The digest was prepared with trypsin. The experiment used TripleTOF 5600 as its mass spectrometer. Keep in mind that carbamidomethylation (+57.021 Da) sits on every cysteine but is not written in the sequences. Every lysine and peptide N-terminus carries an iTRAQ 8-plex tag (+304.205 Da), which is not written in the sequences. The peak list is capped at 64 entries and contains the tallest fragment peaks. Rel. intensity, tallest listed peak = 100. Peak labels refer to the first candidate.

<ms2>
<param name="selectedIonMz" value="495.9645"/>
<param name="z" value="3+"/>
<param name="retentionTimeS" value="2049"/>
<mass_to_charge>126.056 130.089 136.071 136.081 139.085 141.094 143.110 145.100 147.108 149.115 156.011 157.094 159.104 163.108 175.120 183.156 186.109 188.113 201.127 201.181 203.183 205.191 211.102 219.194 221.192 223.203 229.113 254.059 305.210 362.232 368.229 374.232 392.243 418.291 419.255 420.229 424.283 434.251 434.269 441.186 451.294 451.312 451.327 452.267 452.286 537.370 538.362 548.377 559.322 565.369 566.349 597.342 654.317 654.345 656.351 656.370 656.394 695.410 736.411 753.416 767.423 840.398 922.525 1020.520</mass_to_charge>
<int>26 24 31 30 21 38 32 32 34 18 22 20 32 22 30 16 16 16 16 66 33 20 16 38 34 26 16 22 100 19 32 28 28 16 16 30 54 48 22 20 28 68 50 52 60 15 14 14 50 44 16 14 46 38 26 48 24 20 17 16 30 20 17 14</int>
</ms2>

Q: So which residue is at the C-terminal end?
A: That is arginine (R).

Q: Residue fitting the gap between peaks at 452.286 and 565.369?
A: The spacing of 113.083 matches leucine or isoleucine (L/I), whose residue mass is 113.084.

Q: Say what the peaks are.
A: y1+ at 175.120, y5+ at 559.322, y6+ at 656.370, y7+ at 753.416, b1+ at 452.286, b2+ at 565.369, y3-NH3+ at 368.229, y7-NH3+ at 736.411, a1+ at 424.283, a2+ at 537.370

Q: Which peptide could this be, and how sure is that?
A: FIPAPPSSPLR
How sure: secure

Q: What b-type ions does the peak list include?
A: b1 and b2.

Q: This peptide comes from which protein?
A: CCR4-NOT transcription complex subunit 10 (CNOT10, A0ABI7WC13), residues 607 to 617.

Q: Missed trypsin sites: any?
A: The peptide contains none.